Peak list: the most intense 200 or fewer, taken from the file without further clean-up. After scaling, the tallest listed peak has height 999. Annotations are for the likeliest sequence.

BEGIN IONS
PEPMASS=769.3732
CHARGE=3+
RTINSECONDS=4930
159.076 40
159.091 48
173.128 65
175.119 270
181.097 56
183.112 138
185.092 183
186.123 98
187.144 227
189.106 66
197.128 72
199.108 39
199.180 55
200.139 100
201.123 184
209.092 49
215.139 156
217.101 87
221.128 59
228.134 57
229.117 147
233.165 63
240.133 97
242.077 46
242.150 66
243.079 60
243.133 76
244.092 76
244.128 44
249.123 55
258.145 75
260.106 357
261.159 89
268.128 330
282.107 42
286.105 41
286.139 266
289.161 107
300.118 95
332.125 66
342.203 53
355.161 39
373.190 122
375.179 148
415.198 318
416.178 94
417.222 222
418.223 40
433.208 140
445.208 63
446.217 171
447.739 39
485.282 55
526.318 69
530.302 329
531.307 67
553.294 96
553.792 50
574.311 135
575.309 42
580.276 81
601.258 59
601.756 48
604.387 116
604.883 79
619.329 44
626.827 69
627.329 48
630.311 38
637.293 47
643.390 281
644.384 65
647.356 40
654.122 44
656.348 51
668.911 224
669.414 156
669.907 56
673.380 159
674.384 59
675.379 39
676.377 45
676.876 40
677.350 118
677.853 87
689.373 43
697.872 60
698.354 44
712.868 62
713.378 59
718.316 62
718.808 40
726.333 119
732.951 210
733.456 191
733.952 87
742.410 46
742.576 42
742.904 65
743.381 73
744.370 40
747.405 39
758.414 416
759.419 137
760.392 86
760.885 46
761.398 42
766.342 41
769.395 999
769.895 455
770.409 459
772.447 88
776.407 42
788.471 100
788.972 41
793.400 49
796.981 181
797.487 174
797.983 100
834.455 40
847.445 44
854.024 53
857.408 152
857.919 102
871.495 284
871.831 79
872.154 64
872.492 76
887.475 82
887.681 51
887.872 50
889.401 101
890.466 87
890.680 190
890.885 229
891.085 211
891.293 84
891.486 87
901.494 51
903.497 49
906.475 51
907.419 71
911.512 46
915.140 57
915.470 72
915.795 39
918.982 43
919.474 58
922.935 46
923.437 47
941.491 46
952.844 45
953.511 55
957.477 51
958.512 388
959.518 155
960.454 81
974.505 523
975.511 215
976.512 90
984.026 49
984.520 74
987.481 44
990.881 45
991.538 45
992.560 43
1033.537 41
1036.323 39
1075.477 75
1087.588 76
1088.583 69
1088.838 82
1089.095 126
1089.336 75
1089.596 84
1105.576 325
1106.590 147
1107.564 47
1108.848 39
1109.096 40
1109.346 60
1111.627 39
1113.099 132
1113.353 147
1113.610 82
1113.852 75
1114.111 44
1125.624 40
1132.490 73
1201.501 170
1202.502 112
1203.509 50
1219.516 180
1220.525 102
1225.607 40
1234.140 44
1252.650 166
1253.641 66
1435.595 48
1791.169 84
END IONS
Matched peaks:
- y1, 175.119
- y2, 289.161
- y3, 417.222
- y4, 530.302
- y5, 643.390
- y6, 758.414
- y7, 871.495
- y8, 974.505
- y9, 1087.588
- b3, 416.178
- b6, 726.333
- b7, 889.401
- b7++, 445.208
- b8, 960.454
- b9, 1075.477
- b10, 1132.490
- b11, 1219.516
- b13, 1435.595
- b13++, 718.316
- y8-NH3, 957.477
- b6-NH3++, 355.161
- b11-H2O, 1201.501
- b11-H2O++, 601.258
- b14-NH3++, 766.342
- int GSI-H2O, 240.133
- int ADG, 244.092
- int GSI, 258.145
- int CLD, 332.125
- int LDI, 342.203
- y3 isotope, 418.223
- y4 isotope, 531.307
- b11-H2O++ isotope, 601.756
- y6 isotope, 759.419
- y7 isotope, 872.492
- y8 isotope, 975.511
- y8 2nd isotope, 976.512
- y9 isotope, 1088.583
- b11-H2O isotope, 1202.502
- b11-H2O 2nd isotope, 1203.509
- b11 isotope, 1220.525
Rank 1: MFHPNVYADGSICLDILQNR (near certain)
Modifications: none; Theoretical neutral mass: 2305.0984 Da; Mass error: -0.3 ppm; Intensity explained: 24%; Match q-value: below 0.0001

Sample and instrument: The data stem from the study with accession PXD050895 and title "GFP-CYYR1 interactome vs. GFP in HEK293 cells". The sample is from Homo sapiens. Conditions of this sample: strain: HEK293; material: cell lysate; extract: GFP-Trap affinity pull-down. Enzymatic digestion was performed using trypsin. Fragmentation: HCD; instrument: Q Exactive HF-X.